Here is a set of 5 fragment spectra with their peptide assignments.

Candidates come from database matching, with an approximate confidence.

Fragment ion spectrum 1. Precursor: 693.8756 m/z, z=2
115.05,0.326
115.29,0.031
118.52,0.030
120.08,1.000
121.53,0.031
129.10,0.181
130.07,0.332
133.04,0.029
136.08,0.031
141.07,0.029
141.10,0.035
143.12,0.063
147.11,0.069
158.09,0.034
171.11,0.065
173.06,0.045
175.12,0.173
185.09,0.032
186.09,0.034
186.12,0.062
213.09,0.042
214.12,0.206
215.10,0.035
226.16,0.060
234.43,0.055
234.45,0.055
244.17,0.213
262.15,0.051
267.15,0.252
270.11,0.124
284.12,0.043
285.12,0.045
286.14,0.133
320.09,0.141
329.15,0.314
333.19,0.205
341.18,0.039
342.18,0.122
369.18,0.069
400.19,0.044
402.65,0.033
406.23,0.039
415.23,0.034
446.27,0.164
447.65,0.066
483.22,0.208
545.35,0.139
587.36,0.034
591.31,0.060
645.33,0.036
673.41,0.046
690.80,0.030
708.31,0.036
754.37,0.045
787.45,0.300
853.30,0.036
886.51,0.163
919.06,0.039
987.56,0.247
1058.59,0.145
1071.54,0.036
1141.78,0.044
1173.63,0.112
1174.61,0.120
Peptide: [Carbamyl]-AVDATVNQVLASR
How sure: 0.90
Mods: carbamylation on the N-terminus
Monoisotopic mass: 1385.7263 Da
From protein: Protein disulfide-isomerase A6 (PDIA6, Q15084)
Peak annotations:
* 115.05 = b1
* 158.09 = y1-NH3
* 175.12 = y1
* 186.12 = a2
* 214.12 = b2
* 215.10 = int. VD
* 262.15 = y2
* 286.14 = int. VDA
* 329.15 = b3
* 333.19 = y3
* 342.18 = int. VNQ
* 400.19 = b4
* 446.27 = y4
* 483.22 = b5-H2O
* 545.35 = y5
* 673.41 = y6
* 787.45 = y7
* 886.51 = y8
* 987.56 = y9
* 1058.59 = y10
* 1173.63 = y11

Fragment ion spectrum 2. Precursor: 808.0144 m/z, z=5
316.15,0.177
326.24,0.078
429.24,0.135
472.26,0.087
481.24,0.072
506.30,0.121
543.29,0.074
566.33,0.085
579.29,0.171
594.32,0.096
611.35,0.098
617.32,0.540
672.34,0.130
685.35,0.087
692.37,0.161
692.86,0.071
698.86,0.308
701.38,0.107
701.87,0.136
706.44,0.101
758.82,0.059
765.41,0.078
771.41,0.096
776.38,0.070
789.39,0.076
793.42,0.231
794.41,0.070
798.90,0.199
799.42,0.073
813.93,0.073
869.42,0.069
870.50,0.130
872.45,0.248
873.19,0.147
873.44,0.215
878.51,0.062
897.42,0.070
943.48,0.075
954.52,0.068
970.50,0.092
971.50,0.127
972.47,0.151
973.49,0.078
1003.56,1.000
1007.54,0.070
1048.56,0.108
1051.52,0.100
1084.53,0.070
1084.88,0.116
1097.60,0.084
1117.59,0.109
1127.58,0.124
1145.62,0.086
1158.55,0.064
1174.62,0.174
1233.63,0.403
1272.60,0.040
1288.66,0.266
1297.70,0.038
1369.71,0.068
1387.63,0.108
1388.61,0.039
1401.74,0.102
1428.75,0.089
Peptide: [Carbamyl]-M[Oxidation]FQYDSTHGKFHGTVKAENGKLVINGNPITIFQER
How sure: 0.90
Mods: carbamylation on the N-terminus and oxidation on M1
Monoisotopic mass: 4035.0061 Da
From protein: Glyceraldehyde-3-phosphate dehydrogenase (GAPDH, P04406)
Peak annotations:
* 326.24 = int. LVI
* 579.29 = y4
* 692.37 = y5
* 692.86 = y12-NH3^2
* 701.38 = y12^2
* 701.87 = y12^2 M+1
* 793.42 = y6
* 1003.56 = y8
* 1048.56 = y19-NH3^2
* 1117.59 = y9
* 1174.62 = y10
* 1233.63 = y33^3
* 1288.66 = y11
* 1401.74 = y12

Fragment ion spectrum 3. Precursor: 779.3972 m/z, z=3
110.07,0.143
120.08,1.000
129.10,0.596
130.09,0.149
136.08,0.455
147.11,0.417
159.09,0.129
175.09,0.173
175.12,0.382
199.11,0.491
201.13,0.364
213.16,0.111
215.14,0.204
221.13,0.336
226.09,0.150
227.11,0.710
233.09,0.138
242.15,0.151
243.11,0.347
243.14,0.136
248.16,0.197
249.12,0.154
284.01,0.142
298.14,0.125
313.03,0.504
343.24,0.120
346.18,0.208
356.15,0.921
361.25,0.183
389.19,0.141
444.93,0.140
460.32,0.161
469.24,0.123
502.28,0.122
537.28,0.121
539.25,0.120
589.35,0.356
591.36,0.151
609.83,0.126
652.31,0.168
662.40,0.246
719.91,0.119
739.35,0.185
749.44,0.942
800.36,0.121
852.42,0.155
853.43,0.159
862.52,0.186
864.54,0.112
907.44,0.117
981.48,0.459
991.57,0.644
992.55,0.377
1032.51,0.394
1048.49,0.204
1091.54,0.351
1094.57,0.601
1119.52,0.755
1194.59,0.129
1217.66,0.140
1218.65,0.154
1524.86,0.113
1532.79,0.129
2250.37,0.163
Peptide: [Carbamyl]-DIGGGQTKTFAPEEISAMVLTK
How sure: 0.90
Mods: carbamylation on the N-terminus
Monoisotopic mass: 2335.1730 Da
From protein: Endoplasmic reticulum chaperone BiP (HSPA5, P11021)
Peak annotations:
* 120.08 = immonium F
* 129.10 = y1-H2O
* 130.09 = y1-NH3
* 147.11 = y1
* 243.11 = int. GGQ
* 248.16 = y2
* 298.14 = int. APE
* 343.24 = y3-H2O
* 356.15 = int. PEE
* 361.25 = y3
* 389.19 = int. SAMV
* 460.32 = y4
* 469.24 = int. PEEI
* 591.36 = y5
* 662.40 = y6
* 749.44 = y7
* 862.52 = y8
* 1217.66 = y11

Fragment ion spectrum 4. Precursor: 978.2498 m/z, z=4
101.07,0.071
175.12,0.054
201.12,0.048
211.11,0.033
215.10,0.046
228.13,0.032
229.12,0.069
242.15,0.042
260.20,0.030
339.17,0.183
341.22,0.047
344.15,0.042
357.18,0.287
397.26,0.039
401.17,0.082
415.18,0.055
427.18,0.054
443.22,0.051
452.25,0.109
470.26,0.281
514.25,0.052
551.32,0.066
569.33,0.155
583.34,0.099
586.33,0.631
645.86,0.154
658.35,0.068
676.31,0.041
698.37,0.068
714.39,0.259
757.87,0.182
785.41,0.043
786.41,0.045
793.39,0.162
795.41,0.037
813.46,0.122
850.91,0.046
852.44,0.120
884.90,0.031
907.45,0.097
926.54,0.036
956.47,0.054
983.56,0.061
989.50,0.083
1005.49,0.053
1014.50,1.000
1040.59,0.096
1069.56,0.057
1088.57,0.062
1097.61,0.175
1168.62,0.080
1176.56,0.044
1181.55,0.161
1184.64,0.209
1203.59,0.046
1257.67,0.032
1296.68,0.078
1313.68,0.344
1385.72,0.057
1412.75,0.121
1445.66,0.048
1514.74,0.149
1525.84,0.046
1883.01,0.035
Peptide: KVEGEMKVPDVDIKGPKMDIDAPDVDVHGPDWHLK
How sure: 0.90
Mods: none
Monoisotopic mass: 3908.9441 Da
From protein: Neuroblast differentiation-associated protein AHNAK (AHNAK, Q09666)
Peak annotations:
* 260.20 = y2
* 397.26 = y3
* 583.34 = y4
* 757.87 = y13^2
* 793.39 = y14^2
* 795.41 = y6
* 850.91 = y15^2
* 852.44 = y7
* 907.45 = y16^2
* 989.50 = y8
* 1088.57 = y9
* 1203.59 = y10
* 1514.74 = y13

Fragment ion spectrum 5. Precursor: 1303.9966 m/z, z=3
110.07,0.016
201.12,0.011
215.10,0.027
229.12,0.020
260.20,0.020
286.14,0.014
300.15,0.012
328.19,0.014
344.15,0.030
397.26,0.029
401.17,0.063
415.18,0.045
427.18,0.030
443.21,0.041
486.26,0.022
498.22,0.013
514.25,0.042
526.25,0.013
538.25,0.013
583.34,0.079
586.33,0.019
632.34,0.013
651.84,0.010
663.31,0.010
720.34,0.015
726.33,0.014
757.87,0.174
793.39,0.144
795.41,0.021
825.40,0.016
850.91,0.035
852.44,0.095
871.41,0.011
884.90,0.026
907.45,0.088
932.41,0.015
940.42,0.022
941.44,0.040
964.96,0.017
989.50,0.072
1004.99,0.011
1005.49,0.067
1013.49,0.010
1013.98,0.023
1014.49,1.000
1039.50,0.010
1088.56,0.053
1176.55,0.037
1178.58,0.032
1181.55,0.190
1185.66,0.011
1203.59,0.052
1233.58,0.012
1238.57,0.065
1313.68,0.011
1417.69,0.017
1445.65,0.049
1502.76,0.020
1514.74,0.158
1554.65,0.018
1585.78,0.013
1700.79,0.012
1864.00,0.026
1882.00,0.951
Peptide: KVEGEMKVPDVDIKGPKMDIDAPDVDVHGPDWHLK
How sure: 0.90
Mods: none
Monoisotopic mass: 3908.9441 Da
From protein: Neuroblast differentiation-associated protein AHNAK (AHNAK, Q09666)
Peak annotations:
* 110.07 = immonium H
* 260.20 = y2
* 286.14 = int. VEG
* 300.15 = int. IDA
* 328.19 = int. VDI
* 344.15 = int. DID
* 397.26 = y3
* 415.18 = int. VEGE
* 427.18 = int. PDVD
* 443.21 = int. DVDI
* 526.25 = b5-NH3
* 583.34 = y4
* 651.84 = y11^2
* 663.31 = int. PDVDVH
* 757.87 = y13^2
* 793.39 = y14^2
* 795.41 = y6
* 850.91 = y15^2
* 852.44 = y7
* 907.45 = y16^2
* 964.96 = y17^2
* 989.50 = y8
* 1088.56 = y9
* 1203.59 = y10
* 1417.69 = y12
* 1514.74 = y13
* 1585.78 = y14
* 1700.79 = y15

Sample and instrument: Species of origin: Homo sapiens. Fragmented using HCD.